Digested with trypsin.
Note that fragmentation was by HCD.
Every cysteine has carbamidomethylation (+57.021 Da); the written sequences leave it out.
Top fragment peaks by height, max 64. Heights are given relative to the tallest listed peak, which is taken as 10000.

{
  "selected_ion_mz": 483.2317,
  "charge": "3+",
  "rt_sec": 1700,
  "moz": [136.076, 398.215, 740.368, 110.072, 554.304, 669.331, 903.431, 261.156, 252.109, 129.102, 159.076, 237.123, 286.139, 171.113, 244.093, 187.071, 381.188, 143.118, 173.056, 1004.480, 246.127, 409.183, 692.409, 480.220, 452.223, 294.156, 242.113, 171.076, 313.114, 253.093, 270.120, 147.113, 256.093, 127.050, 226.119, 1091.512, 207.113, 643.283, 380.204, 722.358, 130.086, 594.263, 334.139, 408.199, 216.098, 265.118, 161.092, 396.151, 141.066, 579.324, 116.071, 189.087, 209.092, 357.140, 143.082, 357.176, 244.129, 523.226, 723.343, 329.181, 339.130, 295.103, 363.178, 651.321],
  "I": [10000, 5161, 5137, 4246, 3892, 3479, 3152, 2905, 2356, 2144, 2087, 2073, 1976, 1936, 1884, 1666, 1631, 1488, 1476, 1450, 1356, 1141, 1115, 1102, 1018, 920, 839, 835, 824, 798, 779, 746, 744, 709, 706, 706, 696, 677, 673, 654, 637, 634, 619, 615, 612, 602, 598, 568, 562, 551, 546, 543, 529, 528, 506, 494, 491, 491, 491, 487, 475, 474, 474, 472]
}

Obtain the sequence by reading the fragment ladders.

A neutral mass of 1446.673 Da follows from the precursor at m/z 483.2317 with charge 3+.

The y ions, taken from the C-terminus, build up from water plus a proton (19.018):
y1 147.113: +128.095 = K
y2 261.156: +114.043 = N
y3 398.215: +137.059 = H
y 554.304: +156.089 = a gap, perhaps R, or G + V
y 669.331: +115.027 = D
y 740.368: +71.037 = A
y 903.431: +163.063 = Y
y 1004.480: +101.049 = T
y 1091.512: +87.032 = S
End of the y ladder to MH+: 356.17 = a stretch of undetermined residues

The b ladder begins at 1.007 (a proton) and is read from the N-terminus:
b2 171.113: +170.106 = a gap, perhaps A + V, or G + L/I
b3 286.139: +115.026 = D
b4 357.176: +71.037 = A

From these steps alone: [170.106]DASTYAD[156.089]HNK.

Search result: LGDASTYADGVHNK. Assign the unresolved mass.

LG accounts for the 170.106 gap (calc. 170.106).
GV accounts for the 156.089 gap (calc. 156.090).
The whole peptide comes to 1446.674 Da, against 1446.673 measured.

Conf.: 0.99
Labelled peaks: {"y1 +K": 147.113, "y2 +N": 261.156, "y3 +H": 398.215, "y5 +GV": 554.304, "y6 +D": 669.331, "y7 +A": 740.368, "y8 +Y": 903.431, "y8(2+)": 452.223, "y9 +T": 1004.480, "y10 +S": 1091.512, "b2 +LG": 171.113, "b3 +D": 286.139, "b4 +A": 357.176, "y1-H2O": 129.102, "y1-NH3": 130.086, "y2-NH3": 244.129, "y3-H2O": 380.204, "y3-NH3": 381.188, "y6-H2O": 651.321, "y7-H2O": 722.358, "y7-NH3": 723.343, "a2": 143.118, "a4": 329.181, "int. AS-H2O": 141.066, "int. AS": 159.076, "int. ST-CO": 161.092, "int. ST-H2O": 171.076, "int. GD": 173.056, "int. DA": 187.071, "int. ST": 189.087, "int. TY-CO": 237.123, "int. GDA": 244.093, "int. HN": 252.109, "int. TY": 265.118, "int. GVH": 294.156, "int. GVHN": 408.199, "int. DGVH": 409.183, "immonium H": 110.072, "immonium Y": 136.076}